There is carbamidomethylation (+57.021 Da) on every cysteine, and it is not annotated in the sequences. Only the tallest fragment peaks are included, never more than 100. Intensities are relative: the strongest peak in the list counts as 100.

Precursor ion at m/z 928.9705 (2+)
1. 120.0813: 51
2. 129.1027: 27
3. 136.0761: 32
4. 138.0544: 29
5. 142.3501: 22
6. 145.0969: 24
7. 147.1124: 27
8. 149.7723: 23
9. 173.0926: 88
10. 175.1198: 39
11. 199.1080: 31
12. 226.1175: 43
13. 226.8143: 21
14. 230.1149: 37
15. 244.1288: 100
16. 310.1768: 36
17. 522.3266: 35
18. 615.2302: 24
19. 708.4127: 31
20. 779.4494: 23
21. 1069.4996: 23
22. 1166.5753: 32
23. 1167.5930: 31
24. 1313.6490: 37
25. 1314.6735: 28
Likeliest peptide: TAAATQFGSGWAWLVYK [0.99]
Formula: C89H125N21O23 | Theoretical neutral mass: 1855.9257 Da | Error: +0.4 ppm | Matched intensity: 66% | Bond coverage: 8 of 16 | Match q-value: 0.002 | Protein match: Superoxide dismutase (OLEA9_A108938, A0A8S0QZH7) | Protein's organism: Olea europaea | Order not shown by the fragments: T1-A2, A4-Q6, F7-W11, L14-V15
Fragment annotation: b3 = 244.1288, b2 = 173.0926, Imm-F = 120.0813, b3-H2O = 226.1175, internal TQ = 230.1149, y11 = 1313.6490, y2 = 310.1768, y4 = 522.3266, Imm-Y = 136.0761, y5 = 708.4127, y1 = 147.1124, y1-H2O = 129.1027, a2 = 145.0969, y6 = 779.4494

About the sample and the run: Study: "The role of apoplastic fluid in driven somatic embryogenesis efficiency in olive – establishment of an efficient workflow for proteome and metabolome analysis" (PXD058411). Species sampled: Olea europaea subsp. europaea. The study develops a workflow to analyse proteins and metabolites secreted by olive embryogenic cultures into their liquid conditioned medium, to explore factors affecting somatic embryogenesis competence. Secreted proteins were concentrated by lyophilization, precipitated, and identified by LC-MS/MS, while metabolites were profiled by NMR against fresh control medium. Recorded for this sample: strain: cultivar Galega vulgar, embryogenic line; material: conditioned culture medium (secretome). Enzyme used for proteolysis: trypsin. Instrument = Orbitrap Exploris 240.